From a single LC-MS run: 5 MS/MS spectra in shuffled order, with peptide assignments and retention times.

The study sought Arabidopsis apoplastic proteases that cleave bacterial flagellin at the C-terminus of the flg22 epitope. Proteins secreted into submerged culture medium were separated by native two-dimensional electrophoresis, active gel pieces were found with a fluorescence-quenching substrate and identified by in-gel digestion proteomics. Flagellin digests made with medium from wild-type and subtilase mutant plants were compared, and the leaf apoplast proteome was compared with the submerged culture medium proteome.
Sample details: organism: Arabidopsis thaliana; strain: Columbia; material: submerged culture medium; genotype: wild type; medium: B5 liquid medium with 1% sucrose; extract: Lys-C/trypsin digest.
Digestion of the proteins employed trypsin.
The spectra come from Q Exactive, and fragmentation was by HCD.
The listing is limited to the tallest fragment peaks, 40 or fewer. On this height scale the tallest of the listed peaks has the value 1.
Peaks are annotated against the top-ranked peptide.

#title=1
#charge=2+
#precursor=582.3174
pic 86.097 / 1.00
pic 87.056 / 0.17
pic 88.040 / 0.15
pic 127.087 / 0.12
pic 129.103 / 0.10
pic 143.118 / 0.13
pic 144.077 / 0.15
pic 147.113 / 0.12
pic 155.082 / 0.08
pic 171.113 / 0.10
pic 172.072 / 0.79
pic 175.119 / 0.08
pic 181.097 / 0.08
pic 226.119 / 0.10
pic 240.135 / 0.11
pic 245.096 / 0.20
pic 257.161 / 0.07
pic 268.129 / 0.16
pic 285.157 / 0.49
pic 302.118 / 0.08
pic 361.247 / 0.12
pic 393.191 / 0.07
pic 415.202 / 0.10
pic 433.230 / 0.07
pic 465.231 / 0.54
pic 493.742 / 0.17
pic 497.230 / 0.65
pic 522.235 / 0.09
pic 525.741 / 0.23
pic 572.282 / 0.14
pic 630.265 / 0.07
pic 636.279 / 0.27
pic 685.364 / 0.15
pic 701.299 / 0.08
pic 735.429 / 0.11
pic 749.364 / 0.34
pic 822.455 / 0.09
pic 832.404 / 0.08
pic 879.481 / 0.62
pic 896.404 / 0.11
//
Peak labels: y1 +K 147.113, y3 +TI 361.247, y7 735.429, y8 +S 822.455, y9 +G 879.481, b2 +NG 172.072, b3 +I 285.157, y1-18 129.103, b3-17 268.129, a1 87.056, a2 144.077, a3 257.161, imm. L/I 86.097
Assignment: NGIGSTSSVTIK (confident)
Probably mixed in: IGPM(ox)LNEM(ox)AR [z=2] - b2 171.113, y1 175.119, y3 393.191, b4 415.202, y4 522.235, y5 636.279, y6 749.364, y7 896.404
Eluted at 24.6 min

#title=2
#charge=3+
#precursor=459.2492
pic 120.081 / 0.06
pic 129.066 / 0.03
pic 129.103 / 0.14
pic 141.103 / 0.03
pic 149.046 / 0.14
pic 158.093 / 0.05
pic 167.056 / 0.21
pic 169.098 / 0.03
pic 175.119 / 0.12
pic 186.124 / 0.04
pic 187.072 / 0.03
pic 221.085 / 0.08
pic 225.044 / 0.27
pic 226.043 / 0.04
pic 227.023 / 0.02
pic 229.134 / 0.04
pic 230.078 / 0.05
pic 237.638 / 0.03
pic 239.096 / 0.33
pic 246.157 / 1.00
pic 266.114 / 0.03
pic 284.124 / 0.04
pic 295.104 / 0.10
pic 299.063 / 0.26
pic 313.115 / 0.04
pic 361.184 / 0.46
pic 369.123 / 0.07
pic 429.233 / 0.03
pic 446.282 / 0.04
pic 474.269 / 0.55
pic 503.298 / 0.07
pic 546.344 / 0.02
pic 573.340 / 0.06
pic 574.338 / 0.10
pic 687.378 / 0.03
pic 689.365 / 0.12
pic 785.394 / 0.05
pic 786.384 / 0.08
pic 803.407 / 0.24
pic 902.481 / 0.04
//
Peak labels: y1 +R 175.119, y2 +A 246.157, y3 +D 361.184, y4 +L 474.269, y4^2+ 237.638, y5 +V 573.340, y6 +N 687.378, b4 446.282, b5 +G 503.298, b6 +A 574.338, b7 +D 689.365, b8 +N 803.407, b9 +V 902.481, y1-17 158.093, y2-17 229.134, b8-18 785.394, b8-17 786.384, a6 546.344, internal GA 129.066, internal AD 187.072, internal DN 230.078, imm. F 120.081
Assignment: KFGLGADNVLDAR (probable)
Eluted at 39.9 min

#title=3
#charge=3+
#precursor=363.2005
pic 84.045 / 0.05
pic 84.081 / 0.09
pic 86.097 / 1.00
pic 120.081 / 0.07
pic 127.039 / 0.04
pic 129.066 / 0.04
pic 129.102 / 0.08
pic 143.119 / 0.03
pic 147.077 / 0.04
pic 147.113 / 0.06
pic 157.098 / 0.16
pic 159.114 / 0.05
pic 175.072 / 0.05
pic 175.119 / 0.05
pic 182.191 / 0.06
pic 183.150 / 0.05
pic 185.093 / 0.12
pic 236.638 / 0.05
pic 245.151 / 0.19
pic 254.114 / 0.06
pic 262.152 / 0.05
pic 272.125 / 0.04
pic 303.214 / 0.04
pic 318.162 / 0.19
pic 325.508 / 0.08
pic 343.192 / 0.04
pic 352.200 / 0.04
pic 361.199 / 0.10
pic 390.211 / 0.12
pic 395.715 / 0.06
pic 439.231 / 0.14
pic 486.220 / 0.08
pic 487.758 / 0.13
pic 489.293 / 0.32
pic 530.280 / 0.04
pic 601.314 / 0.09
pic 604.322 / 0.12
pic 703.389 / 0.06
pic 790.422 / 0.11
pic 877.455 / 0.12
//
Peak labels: y1 +K 147.113, y2 +R 303.214, y3 +W 489.293, y3^2+ 245.151, y4 +D 604.322, y5 +V 703.389, y5^2+ 352.200, y6 +S 790.422, y6^2+ 395.715, y7 +S 877.455, y7^2+ 439.231, y8^2+ +P 487.758, y8^3+ 325.508, y1-18 129.102, y3-17^2+ 236.638, y5-18^2+ 343.192, a2 183.150, internal SS-28 147.077, internal PS-28 157.098, internal SS 175.072, internal PS 185.093, internal PSS-18 254.114, internal PSS 272.125, internal PSSVD 486.220, imm. K-17 84.081, imm. L/I 86.097
Assignment: LPSSVDWRK (confident)
Eluted at 26.9 min

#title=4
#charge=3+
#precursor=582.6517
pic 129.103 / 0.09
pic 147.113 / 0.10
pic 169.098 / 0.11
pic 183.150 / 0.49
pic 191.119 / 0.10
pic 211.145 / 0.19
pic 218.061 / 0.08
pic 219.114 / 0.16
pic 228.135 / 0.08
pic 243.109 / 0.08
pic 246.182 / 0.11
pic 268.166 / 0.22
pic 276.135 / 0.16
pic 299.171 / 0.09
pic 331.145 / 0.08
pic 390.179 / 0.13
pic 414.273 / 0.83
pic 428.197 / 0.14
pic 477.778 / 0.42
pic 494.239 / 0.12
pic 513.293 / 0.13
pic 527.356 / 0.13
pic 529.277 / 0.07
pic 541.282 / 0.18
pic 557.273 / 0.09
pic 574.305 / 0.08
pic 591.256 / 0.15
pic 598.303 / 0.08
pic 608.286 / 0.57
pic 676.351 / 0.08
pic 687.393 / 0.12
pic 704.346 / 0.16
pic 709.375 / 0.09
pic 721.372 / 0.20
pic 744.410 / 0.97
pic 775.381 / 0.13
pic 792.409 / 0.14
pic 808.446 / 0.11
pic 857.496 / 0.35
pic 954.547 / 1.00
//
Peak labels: y1 +K 147.113, y2 +V 246.182, y4 +PA 414.273, y5 +L 527.356, y6 +C(cam) 687.393, y7 +G 744.410, y8 +L 857.496, y9 +P 954.547, y9^2+ 477.778, y10^2+ +A 513.293, b2 +FA 219.114, b4 +FQ 494.239, b5 +N 608.286, b6 +L 721.372, b7 +A 792.409, y1-18 129.103, b5-17 591.256, b6-17 704.346, b7-17 775.381, a2 191.119, internal AP 169.098, internal PL-28 183.150, internal PL 211.145, internal GC(cam) 218.061, internal NL 228.135, internal QN 243.109, internal PLG 268.166, internal FQ 276.135, internal NLA 299.171, internal LGC(cam) 331.145, internal FQN 390.179, internal PLGC(cam) 428.197, internal PLGC(cam)L 541.282
Assignment: FAFQNLAPLGC(cam)LPAVK (confident)
Eluted at 71.6 min

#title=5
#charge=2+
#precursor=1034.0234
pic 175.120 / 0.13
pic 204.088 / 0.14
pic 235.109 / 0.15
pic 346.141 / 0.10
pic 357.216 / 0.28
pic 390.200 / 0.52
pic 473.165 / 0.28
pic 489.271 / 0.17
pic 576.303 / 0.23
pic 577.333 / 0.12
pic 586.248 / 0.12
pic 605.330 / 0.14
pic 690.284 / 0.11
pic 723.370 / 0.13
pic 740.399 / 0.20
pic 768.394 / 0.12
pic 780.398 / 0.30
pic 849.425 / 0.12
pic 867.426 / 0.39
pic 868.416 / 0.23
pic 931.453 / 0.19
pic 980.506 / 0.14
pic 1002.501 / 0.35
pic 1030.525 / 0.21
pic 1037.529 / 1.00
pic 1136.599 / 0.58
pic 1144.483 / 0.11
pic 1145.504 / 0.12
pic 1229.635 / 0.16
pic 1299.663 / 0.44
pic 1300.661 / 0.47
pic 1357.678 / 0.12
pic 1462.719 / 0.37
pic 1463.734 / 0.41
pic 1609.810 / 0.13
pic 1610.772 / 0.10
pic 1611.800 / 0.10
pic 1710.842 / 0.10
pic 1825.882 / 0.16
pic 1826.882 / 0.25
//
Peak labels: y4 390.200, y5 +V 489.271, y6 +S 576.303, y7 +F 723.370, y8 +G 780.398, y9 +S 867.426, y10 +L 980.506, y11 +G 1037.529, y12 +V 1136.599, y13 +Y 1299.663, y14 +Y 1462.719, y15 +F 1609.810, y16 +T 1710.842, y17 +D 1825.882, b3 +KID 357.216, b5 +TF 605.330, b6 +Y 768.394, b7 +Y 931.453, b8 +V 1030.525, y9-18 849.425, a5 577.333, a6 740.399, internal FS 235.109, y13 iso1 1300.661, y14 iso1 1463.734, y17 iso1 1826.882
Assignment: KIDTFYYVGLSGFSVGGEK (confident)
Eluted at 64.8 min